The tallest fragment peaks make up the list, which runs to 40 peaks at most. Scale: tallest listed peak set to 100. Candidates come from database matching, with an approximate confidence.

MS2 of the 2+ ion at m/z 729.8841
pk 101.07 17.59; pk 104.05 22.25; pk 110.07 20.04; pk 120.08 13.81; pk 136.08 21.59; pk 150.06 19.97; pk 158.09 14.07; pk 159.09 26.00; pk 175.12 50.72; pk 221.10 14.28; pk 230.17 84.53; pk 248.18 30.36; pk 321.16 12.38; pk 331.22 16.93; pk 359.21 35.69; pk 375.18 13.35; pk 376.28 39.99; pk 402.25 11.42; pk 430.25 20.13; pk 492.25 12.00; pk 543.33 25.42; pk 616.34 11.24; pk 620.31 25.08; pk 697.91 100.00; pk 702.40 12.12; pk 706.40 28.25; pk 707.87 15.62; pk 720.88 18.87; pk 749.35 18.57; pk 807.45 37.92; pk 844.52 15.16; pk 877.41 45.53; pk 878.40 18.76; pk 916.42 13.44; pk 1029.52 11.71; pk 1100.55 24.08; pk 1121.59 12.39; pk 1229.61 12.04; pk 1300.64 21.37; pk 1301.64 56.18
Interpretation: (tmt)-EALYTWQYR, 99%
Mods: a TMT 6/10/11-plex tag on the N-terminus; Molecular formula: C66[13C]4H100N15[15N]O18; Mass error: +2.1 ppm; Bond coverage: 7 of 8; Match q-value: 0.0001; Protein's organism: Rattus norvegicus; Residues the ladder does not order: W6-Q7
Labelled peaks: 230.17 [intact tag] | 175.12 [y1] | 807.45 [b5] | 359.21 [b1] | 706.40 [b4] | 159.09 [Imm-W] | 543.33 [b3] | 1100.55 [y8] | 136.08 [Imm-Y] | 430.25 [b2] | 720.88 [parent-H2O++] | 101.07 [Imm-Q] | 331.22 [a1] | 158.09 [y1-NH3] | 916.42 [y6] | 1121.59 [b7] | 321.16 [y2-NH3] | 1029.52 [y7] | 402.25 [a2]

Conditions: Sample origin: Rattus norvegicus. Sample conditions: material: adenohypophysis; multiplexed conditions: negative control and GnRH (gonadorelin) treated. The digest was prepared with trypsin. Instrument and fragmentation method: Q Exactive HF, HCD.